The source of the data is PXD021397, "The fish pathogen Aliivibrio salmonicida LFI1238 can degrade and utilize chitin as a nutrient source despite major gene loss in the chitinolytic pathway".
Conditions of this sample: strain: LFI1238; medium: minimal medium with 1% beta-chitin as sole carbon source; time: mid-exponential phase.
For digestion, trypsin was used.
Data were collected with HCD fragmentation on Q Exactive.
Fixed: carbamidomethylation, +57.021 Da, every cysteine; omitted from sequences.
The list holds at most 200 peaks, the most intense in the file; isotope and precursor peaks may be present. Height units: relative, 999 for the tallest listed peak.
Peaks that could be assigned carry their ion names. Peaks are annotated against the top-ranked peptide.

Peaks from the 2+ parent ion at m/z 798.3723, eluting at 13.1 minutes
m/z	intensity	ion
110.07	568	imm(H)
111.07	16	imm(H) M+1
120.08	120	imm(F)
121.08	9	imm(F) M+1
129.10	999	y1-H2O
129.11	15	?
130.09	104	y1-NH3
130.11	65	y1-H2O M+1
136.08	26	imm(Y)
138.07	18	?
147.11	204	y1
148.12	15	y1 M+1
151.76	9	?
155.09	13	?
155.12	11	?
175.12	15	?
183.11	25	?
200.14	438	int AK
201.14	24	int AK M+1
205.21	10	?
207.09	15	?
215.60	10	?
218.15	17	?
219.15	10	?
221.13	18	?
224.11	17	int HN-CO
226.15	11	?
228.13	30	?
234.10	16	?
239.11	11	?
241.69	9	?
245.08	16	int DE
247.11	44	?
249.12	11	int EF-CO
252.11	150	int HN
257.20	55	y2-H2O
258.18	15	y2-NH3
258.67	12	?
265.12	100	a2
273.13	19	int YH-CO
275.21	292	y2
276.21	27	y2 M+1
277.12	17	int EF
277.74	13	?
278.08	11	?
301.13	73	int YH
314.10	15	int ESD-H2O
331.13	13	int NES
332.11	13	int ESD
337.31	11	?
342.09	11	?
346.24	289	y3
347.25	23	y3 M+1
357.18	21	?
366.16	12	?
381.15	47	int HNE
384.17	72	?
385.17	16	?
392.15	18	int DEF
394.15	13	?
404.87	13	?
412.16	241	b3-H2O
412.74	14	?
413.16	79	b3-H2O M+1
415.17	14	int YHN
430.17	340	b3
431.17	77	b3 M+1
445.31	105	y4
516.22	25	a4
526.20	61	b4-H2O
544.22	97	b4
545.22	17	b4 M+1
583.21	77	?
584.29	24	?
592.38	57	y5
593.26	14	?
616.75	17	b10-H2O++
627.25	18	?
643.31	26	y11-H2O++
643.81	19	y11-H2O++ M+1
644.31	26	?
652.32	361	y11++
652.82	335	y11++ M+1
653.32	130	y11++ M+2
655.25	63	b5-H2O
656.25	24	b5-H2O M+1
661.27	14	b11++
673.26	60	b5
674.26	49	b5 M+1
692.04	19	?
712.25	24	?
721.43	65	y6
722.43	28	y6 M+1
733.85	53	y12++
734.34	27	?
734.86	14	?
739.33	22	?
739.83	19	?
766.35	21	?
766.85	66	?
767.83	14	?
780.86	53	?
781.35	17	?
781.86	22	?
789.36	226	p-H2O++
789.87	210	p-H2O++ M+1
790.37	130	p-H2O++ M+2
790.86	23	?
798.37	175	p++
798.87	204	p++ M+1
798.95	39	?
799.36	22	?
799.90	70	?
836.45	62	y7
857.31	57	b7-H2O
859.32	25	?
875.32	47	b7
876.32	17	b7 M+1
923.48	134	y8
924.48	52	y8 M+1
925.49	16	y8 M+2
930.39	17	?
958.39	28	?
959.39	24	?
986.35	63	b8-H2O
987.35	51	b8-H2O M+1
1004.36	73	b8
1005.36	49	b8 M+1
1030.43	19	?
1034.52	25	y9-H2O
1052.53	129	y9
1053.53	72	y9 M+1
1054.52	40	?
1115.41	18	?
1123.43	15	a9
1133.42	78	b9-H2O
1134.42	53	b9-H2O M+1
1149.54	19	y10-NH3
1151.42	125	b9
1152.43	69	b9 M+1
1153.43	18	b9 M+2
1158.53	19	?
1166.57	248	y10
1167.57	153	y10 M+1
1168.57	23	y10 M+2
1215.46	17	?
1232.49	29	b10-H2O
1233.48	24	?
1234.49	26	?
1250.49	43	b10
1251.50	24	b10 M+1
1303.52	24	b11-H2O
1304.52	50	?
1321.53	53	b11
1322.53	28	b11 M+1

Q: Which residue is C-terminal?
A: Lysine (K).

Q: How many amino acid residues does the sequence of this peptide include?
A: Residue count: 13.

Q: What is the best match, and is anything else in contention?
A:
* EYHNESDEFVAKK [high]